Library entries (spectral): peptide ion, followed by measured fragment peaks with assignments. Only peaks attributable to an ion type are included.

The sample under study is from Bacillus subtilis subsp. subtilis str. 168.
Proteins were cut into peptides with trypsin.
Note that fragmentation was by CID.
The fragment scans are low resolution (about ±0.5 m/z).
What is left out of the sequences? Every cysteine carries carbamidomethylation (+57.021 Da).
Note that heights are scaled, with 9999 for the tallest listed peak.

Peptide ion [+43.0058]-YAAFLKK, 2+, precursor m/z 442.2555
{678.5, 2357} = y6+ isotope; {677.4, 9999} = y6+; {607.4, 1298} = y5+ isotope; {606.4, 9635} = y5+; {536.4, 901} = y4+ isotope; {535.4, 4282} = y4+; {496.3, 2743} = b4+; {388.3, 1618} = y3+; {349.2, 2319} = b3+; {278.2, 3391} = b2+
{179.0, 3947} = a1+; {147.1, 1086} = y1+
Posterior probability: 0.85

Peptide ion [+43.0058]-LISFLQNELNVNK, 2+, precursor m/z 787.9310
{1428.7, 1187} = b12+; {1315.9, 352} = b11+ isotope; {1314.8, 9999} = b11+; {1305.8, 1290} = y11+; {1297.9, 313} = b11-NH3+; {1288.7, 778} = y11-NH3+; {1218.7, 1144} = y10+; {1215.6, 1517} = b10+; {1101.7, 4174} = b9+; {1084.6, 608} = b9-NH3+
{1071.7, 3374} = y9+; {1054.7, 807} = y9-NH3+; {1053.5, 341} = y9-H2O+; {988.6, 4470} = b8+; {958.6, 4660} = y8+; {941.6, 1385} = y8-NH3+; {859.6, 1420} = b7+; {842.7, 365} = b7-NH3+; {830.5, 4665} = y7+; {813.6, 636} = y7-NH3+
{779.2, 665} = precursor-H2O++; {745.4, 744} = b6+; {716.4, 1869} = y6+; {710.0, 4282} = y12++; {653.4, 1590} = y11++; {617.4, 3047} = b5+; {589.4, 408} = a5+; {587.4, 2673} = y5+; {504.4, 1888} = b4+; {486.3, 2812} = b4-H2O+
{476.2, 302} = a4+; {474.3, 5517} = y4+; {457.3, 504} = y4-NH3+; {360.2, 1764} = y3+; {357.3, 561} = b3+; {339.2, 1881} = b3-H2O+; {270.1, 554} = b2+; {261.1, 1566} = y2+
Posterior probability: 0.90